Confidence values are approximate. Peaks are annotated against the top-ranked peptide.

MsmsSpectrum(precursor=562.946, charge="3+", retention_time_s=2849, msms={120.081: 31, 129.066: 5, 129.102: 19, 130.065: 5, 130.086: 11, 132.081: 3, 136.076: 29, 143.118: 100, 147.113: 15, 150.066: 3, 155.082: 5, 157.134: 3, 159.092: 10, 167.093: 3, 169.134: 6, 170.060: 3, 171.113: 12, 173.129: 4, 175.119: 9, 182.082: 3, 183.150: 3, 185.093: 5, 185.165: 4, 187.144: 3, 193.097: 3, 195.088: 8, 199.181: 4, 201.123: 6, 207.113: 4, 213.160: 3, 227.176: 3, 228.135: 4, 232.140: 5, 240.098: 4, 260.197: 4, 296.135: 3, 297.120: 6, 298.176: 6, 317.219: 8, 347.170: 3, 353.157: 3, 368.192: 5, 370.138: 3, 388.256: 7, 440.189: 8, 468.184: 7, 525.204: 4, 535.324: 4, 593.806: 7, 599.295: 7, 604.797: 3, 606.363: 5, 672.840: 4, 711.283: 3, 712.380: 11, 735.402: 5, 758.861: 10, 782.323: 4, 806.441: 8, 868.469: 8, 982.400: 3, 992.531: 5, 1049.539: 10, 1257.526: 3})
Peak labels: y1 at 147.11, y2 at 260.20, y3 at 317.22, y4 at 388.26, y5 at 535.32, y6 at 606.36, y7 at 735.40, y8 at 806.44, y10 at 1049.54, y11^2 at 593.81, y13^2 at 672.84, y15^2 at 758.86, b2 at 171.11, b3 at 228.14, y1-18 at 129.10, y1-17 at 130.09, a2 at 143.12, AG internal at 129.07, GH-28 internal at 167.09, GH internal at 195.09, TGH internal at 296.14, AFAG internal at 347.17, TGHG internal at 353.16, immonium F at 120.08, immonium W at 159.09
Top candidate: GLGDTGHGWAEAFAGIK [99%]
Matched intensity: 59%
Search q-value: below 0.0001
Measured neutral mass: 1685.816 Da

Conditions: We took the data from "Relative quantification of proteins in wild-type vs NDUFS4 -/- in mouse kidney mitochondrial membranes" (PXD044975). Derived from Mus musculus. Kidney mitochondrial membranes (20 µg) digested with trypsin in 0.5% deoxycholate for 48 h; deoxycholate removed by ethyl acetate extraction; nano C18 reverse-phase LC, 84 min gradient; Q Exactive Plus, HCD top-10 DDA, label-free. Sample conditions: material: kidney mitochondrial membranes; genotype: wild type; health: healthy; time: age 4-5 weeks. Cleaved with trypsin. For these spectra the fragmentation method was HCD.